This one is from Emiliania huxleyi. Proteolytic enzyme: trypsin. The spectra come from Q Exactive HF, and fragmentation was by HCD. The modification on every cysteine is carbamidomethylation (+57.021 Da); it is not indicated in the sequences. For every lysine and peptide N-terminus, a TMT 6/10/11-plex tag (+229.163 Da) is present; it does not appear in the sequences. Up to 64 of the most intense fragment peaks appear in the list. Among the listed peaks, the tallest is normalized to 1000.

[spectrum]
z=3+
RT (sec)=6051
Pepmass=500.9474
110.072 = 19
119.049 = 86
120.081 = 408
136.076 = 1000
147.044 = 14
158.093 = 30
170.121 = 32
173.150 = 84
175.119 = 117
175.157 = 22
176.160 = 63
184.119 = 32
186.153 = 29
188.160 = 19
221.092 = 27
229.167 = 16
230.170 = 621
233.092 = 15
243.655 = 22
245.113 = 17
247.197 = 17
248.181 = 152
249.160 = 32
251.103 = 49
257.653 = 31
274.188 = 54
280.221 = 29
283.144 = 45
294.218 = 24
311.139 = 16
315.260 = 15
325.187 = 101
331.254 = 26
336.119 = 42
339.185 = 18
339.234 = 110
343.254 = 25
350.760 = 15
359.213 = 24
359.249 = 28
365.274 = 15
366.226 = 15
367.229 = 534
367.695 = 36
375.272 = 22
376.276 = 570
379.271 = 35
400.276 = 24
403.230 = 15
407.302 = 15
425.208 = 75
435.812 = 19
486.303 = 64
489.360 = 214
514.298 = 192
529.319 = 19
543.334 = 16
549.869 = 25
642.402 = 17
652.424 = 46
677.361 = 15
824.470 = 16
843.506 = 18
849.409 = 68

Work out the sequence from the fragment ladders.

Precursor neutral mass is 1499.820 Da (m/z 500.9474, charge state 3+).

The y series is read from the C-terminus and starts from water plus a proton (19.018):
y1 376.276: +357.258 = K(+229.16)
y2 489.360: +113.084 = L/I
y3 652.424: +163.064 = Y
y5 824.470: +172.046 = possibly D + G
Delta mass, final y ion to intact peptide (MH+): 676.36 = unidentified residues

b ladder, read from the N-terminal end, beginning with a proton (1.007):
b1 367.229: +366.222 = H with the terminal +229.16
b2 514.298: +147.069 = F
b3 677.361: +163.063 = Y
b5 849.409: +172.048 = possibly D + G
From: last b ion; to: whole peptide (MH+ - H2O); difference: 633.41 = unidentified residues

Result: HFY(172.048 Da)YLK, incomplete where a mass is shown. Any L could be I.

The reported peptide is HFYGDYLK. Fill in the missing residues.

- GD: calculated 172.048, observed 172.048
Calculated mass 1499.818 Da; observed 1499.820 Da.

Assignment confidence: 99%
Fragment matches:
immonium H	110.072
immonium F	120.081
immonium Y	136.076
b1++	184.119
int(YG)	221.092
intact tag	230.170
b2++	257.653
int(FY-CO)	283.144
int(FY)	311.139
int(YGD)	336.119
b3++	339.185
a1	339.234
y1-NH3	359.249
b1	367.229
b4++	367.695
y1	376.276
b5++	425.208
a2	486.303
y2	489.360
b2	514.298
y3	652.424
b3	677.361
y5	824.470
b5	849.409